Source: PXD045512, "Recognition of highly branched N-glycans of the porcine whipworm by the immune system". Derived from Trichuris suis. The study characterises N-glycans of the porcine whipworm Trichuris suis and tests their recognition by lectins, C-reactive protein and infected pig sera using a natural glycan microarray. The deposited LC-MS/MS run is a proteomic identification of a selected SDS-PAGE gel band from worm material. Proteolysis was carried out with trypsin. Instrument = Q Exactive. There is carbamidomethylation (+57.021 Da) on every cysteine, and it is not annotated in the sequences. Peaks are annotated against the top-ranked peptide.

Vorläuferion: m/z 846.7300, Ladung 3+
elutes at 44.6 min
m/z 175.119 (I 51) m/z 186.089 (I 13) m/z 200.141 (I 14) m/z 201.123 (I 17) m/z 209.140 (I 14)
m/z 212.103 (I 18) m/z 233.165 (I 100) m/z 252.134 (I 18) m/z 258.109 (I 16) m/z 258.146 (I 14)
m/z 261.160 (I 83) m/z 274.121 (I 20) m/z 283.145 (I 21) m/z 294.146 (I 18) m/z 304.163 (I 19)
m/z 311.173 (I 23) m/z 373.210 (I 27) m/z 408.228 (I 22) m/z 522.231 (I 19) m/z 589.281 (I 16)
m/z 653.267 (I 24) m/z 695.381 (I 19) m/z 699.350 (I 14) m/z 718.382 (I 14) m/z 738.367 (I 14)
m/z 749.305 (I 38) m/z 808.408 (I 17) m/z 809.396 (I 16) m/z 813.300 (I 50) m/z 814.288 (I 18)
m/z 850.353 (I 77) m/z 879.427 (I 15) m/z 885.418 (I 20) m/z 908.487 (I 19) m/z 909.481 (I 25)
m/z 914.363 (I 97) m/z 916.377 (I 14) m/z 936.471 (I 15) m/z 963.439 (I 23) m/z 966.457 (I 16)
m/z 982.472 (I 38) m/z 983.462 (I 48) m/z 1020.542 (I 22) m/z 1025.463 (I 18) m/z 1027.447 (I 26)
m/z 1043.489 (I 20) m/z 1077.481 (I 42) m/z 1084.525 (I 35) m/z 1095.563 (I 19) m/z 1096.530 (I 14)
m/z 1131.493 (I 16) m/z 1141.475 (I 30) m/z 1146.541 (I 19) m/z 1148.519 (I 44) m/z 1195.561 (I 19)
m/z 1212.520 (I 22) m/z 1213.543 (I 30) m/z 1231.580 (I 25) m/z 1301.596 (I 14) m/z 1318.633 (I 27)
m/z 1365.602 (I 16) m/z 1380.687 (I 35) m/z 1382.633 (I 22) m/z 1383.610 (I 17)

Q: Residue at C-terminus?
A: Arginine (R).

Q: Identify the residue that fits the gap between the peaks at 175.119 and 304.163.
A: Gap: 129.044 | Match: glutamate (E) | Residue mass: 129.043

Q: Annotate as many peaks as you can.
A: a2 = 233.165, y7 = 914.363, b2 = 261.160, y7-CH4SO = 850.353, y1 = 175.119, y6 = 813.300, y10-CH4SO = 1148.519, y9-CH4SO = 1077.481, y6-CH4SO = 749.305, y9 = 1141.475, y12-CH4SO = 1318.633, y8 = 1027.447, y5 = 653.267, y8-CH4SO = 963.439, y10 = 1212.520, y12 = 1382.633, b3 = 408.228, b10 = 1043.489, b8 = 885.418, y4 = 522.231, b12-H2O = 1195.561, y2 = 304.163, b10-H2O = 1025.463, int. SI = 201.123, y5-CH4SO = 589.281, y12-NH3 = 1365.602, int. AGE = 258.109, int. SIG = 258.146, b7-H2O = 738.367, b6 = 699.350, int. AN = 186.089

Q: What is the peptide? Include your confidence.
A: FLFYGAGEASIGIANLTCMAM[Oxidation]ER (high, 90%); alternatively FLFYGAGEASIGIANLTCM[Oxidation]AMER (very low, 5%)
These differ only in where the modification sits.

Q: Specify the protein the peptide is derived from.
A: Malic enzyme (M514_03287, A0A085NL52), residues 326 to 348 (not unique: other genes encoding it, 1).